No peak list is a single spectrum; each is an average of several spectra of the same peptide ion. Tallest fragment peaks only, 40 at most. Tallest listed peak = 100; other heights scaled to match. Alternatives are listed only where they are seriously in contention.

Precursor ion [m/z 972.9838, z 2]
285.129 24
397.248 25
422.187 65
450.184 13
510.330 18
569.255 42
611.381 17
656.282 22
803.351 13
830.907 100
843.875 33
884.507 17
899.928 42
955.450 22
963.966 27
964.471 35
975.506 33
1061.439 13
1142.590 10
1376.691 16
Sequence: FHHFSFEETTATLHLK, 0.99
Mods: none
Intensity explained: 83%
Cleavages seen: 10 of 15
Peaks accounted for: 397.248 [y3], 510.330 [y4], 611.381 [y5], 884.507 [y8], 1142.590 [y10], 1376.691 [y12], 830.907 [y14^2], 285.129 [b2], 422.187 [b3], 569.255 [b4], 656.282 [b5], 803.351 [b6], 1061.439 [b8], 899.928 [b15^2], 963.966 [parent-H2O^2], 964.471 [parent-NH3^2]

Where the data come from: The sample originates from Zea mays. Peptide fragmentation: CID.